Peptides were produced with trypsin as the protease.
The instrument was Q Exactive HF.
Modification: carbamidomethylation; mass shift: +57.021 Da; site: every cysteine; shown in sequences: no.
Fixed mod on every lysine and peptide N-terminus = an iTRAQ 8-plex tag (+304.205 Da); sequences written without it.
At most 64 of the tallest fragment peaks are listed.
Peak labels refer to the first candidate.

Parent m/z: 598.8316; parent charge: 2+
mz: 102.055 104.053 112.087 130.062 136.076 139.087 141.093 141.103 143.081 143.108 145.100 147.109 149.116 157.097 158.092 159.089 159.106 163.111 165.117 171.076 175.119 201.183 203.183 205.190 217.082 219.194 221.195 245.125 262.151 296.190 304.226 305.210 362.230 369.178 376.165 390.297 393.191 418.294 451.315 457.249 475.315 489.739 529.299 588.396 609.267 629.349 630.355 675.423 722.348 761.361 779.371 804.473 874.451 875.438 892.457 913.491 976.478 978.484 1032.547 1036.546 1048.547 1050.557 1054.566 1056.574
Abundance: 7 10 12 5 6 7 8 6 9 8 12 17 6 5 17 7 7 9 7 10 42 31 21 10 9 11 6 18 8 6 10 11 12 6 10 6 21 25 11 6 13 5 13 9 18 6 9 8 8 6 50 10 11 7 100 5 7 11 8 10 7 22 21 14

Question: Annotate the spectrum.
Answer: 102.055 (immonium E), 104.053 (immonium M), 112.087 (immonium R-NH3), 158.092 (y1-NH3), 175.119 (y1), 245.125 (y2-NH3), 262.151 (y2), 305.210 (whole tag), 376.165 (y3-NH3), 390.297 (a1), 393.191 (y3), 418.294 (b1), 475.315 (b2), 588.396 (b3), 609.267 (y5), 675.423 (b4), 722.348 (y6), 761.361 (y7-H2O), 779.371 (y7), 804.473 (b5)

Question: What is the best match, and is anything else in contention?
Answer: LGLSEMSR
Chance of being right: 0.99

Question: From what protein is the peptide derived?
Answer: Calretinin (CALB2, A0A452F8K1), residues 171 to 178; it is shared, with other genes numbering 1.

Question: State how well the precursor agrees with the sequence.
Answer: The error is -4.3 ppm relative to the theoretical m/z of 598.8342.